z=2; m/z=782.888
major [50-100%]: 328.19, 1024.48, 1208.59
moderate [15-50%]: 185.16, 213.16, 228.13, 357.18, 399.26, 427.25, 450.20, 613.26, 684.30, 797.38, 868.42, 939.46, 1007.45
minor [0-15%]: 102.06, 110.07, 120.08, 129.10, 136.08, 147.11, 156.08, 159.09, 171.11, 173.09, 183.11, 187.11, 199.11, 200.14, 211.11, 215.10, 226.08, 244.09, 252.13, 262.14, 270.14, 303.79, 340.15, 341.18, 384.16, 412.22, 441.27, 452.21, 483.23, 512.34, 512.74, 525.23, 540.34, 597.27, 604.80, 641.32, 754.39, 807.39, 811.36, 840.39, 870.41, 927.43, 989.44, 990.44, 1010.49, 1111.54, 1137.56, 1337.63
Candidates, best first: {"INEPTAAALAYGMDK": "50%", "INEPTAAAIAYGMDK": "50%"}
I/L variants: identical fragment masses.
Assigned peaks under the best match: imm. E = 102.06, y1-H2O = 129.10, imm. Y = 136.08, y1 = 147.11, a2 = 200.14, b2-NH3 = 211.11, b2 = 228.13, internal-PTA-H2O = 252.13, y2 = 262.14, internal-PTA = 270.14, b3-NH3 = 340.15, internal-PTAA = 341.18, b3 = 357.18, internal-PTAAA = 412.22, y4 = 450.20, y12^2 = 604.80, y5 = 613.26, y6 = 684.30, y7 = 797.38, y8 = 868.42, y9 = 939.46, y10 = 1010.49, y11 = 1111.54, y12 = 1208.59, y13 = 1337.63

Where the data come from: Source organism: Actinia fragacea. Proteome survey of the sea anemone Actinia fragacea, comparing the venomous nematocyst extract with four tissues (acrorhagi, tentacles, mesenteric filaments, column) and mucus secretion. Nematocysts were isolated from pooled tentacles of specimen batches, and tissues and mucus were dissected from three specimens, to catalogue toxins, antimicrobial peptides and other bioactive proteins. Conditions of this sample: extract: SDT buffer protein extract, trypsin digest. The protease used was trypsin. Note that the instrument was Q Exactive HF.